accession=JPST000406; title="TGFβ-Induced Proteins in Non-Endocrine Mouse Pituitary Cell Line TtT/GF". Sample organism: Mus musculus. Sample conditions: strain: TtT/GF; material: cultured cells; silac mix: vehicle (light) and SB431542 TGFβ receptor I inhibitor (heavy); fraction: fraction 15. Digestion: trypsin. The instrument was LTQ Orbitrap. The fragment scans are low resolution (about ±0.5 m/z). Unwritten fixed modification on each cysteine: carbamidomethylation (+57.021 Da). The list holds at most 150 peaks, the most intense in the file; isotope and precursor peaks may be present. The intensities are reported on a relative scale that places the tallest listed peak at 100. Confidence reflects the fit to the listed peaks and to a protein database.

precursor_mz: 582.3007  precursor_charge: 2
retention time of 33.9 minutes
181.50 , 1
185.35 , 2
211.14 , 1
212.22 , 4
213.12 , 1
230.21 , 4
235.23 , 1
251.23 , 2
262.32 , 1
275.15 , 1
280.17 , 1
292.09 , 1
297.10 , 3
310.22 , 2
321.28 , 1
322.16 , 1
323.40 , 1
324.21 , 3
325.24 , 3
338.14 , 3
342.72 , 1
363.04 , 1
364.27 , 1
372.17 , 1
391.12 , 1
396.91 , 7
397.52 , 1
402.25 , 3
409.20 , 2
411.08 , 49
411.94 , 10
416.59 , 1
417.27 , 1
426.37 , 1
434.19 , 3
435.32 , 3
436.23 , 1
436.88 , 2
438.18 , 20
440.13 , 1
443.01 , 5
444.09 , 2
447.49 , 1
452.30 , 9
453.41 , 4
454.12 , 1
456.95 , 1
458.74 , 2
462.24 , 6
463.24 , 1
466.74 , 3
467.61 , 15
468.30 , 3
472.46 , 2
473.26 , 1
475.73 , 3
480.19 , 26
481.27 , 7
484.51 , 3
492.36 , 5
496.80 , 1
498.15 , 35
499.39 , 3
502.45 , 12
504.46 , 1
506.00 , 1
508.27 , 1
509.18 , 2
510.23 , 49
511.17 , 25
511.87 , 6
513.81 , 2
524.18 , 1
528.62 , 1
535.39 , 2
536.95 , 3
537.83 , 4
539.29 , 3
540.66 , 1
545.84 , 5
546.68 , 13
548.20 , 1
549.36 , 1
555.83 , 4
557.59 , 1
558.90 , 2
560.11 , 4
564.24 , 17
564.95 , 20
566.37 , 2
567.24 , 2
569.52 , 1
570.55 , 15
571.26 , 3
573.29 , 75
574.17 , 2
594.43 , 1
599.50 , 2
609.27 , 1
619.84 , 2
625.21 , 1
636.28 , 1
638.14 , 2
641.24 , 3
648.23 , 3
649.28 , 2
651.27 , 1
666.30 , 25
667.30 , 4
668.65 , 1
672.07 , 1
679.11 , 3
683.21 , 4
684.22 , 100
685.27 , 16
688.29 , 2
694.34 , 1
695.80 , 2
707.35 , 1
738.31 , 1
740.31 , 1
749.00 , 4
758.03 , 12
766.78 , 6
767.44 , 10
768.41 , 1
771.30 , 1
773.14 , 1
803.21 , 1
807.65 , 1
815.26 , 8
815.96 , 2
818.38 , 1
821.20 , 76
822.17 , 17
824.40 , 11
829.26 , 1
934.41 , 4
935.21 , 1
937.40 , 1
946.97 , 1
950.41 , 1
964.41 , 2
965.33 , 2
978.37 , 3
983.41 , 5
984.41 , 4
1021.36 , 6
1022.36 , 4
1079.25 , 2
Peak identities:
498.15 y4
684.22 y5
821.20 y6
411.08 y6²⁺
934.41 y7
467.61 y7²⁺
1021.36 y8
546.68 y9²⁺
230.21 b3
480.19 b5
666.30 b6
767.44 b7
983.41 b9
502.45 y8-H2O²⁺
462.24 b5-H2O
648.23 b6-H2O
573.29 p-H2O²⁺
463.24 b5-H2O 13C
685.27 y5 13C
768.41 b7 13C
822.17 y6 13C
935.21 y7 13C
1022.36 y8 13C
Sequence: AASLHWTSER(+6)
Estimated confidence: 99%
PTMs: a heavy SILAC label on R10; Precursor mass error: +3.6 ppm; Share of listed intensity explained: 54%; Bonds covered: 8 of 9; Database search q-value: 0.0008; Protein: Succinate dehydrogenase [ubiquinone] cytochrome b small subunit, mitochondrial (Sdhd, Q9CXV1); Location: 61-70; Species: Mus musculus